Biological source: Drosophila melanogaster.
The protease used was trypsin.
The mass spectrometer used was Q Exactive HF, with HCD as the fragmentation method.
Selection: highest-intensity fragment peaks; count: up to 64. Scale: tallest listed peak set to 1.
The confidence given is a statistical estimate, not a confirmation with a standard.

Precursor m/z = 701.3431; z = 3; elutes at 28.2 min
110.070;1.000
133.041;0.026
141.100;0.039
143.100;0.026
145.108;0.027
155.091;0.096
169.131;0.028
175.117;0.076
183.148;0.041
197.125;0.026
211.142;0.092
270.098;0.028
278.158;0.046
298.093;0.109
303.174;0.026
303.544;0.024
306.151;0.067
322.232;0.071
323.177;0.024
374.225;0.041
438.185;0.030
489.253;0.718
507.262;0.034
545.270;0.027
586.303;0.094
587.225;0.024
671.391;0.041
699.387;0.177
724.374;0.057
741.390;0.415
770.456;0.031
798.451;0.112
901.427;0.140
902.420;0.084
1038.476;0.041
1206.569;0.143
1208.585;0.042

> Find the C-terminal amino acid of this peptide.
It is arginine (R).

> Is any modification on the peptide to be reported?
Yes, an iTRAQ 8-plex tag on the N-terminus, phosphorylation on S1 and carbamidomethylation on C9.

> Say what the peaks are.
110.070 -> imm(H), 133.041 -> imm(C(cam)), 169.131 -> int(VP-28), 175.117 -> y_1, 183.148 -> int(PI-28), 197.125 -> int(VP), 211.142 -> int(PI), 270.098 -> int(HC[+57.0215]-28), 298.093 -> int(HC[+57.0215]), 303.174 -> y_2, 306.151 -> int(PAH), 489.253 -> b_2-98, 545.270 -> y_4, 586.303 -> b_3-98, 587.225 -> b_2, 699.387 -> b_4-98, 724.374 -> y_6-17, 741.390 -> y_6, 798.451 -> b_5-98, 901.427 -> y_7, 1038.476 -> y_8, 1206.569 -> y_10

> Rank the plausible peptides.
[+304.2054]-S[+79.9663]DPIVPAHC[+57.0215]PVQNQR
Confidence in the match: 99%

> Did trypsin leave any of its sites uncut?
Zero missed sites.

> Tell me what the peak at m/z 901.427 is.
The ion observed at m/z 901.427 is y_7. It represents the last 7 residues (CPVQNQR), charge 1+.

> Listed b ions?
b2.

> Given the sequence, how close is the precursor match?
Calculated m/z 701.3434 implies an error of -0.4 ppm.